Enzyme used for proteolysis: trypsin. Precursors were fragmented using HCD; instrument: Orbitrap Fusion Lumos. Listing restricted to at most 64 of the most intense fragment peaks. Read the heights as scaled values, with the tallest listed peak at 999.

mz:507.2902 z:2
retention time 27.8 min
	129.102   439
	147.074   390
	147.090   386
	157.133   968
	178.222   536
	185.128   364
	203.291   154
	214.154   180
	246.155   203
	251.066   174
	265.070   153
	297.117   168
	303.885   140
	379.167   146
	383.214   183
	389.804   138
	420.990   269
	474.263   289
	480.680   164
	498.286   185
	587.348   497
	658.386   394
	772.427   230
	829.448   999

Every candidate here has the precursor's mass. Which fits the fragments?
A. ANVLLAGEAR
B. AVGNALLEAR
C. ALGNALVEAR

Chosen: C (ALGNALVEAR). Totals of matched b and y ions: 1 for A, 1 for B and 7 for C.

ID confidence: high, 99%
Assigned peaks: 157.133 is a2 | 185.128 is b2 | 214.154 is a3 | 246.155 is y2 | 474.263 is y4 | 498.286 is parent-18^2 | 587.348 is y5 | 658.386 is y6 | 772.427 is y7 | 829.448 is y8